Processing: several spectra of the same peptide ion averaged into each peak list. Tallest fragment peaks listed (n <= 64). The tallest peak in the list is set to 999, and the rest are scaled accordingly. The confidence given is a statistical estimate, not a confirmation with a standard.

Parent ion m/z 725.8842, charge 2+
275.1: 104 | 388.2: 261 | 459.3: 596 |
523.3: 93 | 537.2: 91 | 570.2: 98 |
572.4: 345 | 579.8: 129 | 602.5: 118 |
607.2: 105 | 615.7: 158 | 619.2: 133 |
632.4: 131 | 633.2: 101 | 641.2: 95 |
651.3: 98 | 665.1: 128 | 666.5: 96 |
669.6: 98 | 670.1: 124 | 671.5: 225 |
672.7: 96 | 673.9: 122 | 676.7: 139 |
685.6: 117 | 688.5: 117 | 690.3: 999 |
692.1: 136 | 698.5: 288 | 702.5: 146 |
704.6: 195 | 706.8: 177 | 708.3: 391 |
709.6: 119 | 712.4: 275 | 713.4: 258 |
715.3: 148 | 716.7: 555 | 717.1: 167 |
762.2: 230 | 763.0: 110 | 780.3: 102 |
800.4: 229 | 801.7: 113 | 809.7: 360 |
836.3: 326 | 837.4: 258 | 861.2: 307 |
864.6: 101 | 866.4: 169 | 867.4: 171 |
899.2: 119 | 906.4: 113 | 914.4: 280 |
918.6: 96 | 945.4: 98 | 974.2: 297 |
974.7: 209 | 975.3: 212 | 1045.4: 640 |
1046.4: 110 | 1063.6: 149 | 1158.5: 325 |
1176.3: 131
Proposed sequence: EYIMNEVLALQK
Reliability: 0.99
Chemical formula: C65H107N15O20S; Bonds covered: 8 of 11; Species: Schizosaccharomyces pombe; Order not shown by the fragments: E1-Y2, L10-K12
Fragment assignments: y9 at 1045.4, y4 at 459.3, parent-H2O^2 at 716.7, y5 at 572.4, y10 at 1158.5, b7-H2O at 861.2, y8 at 914.4, y3 or b3-H2O at 388.2, b6-H2O at 762.2, y7 at 800.4, y6 at 671.5, b9 at 1063.6, y10^2 at 579.8, y2 or b2-H2O at 275.1, b6 at 780.3, b5 at 651.3, y9^2 at 523.3, b4 at 537.2

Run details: Organism(s): Schizosaccharomyces pombe. Tandem mass spectra were obtained by CID. Fragment m/z values are accurate only to about 0.5.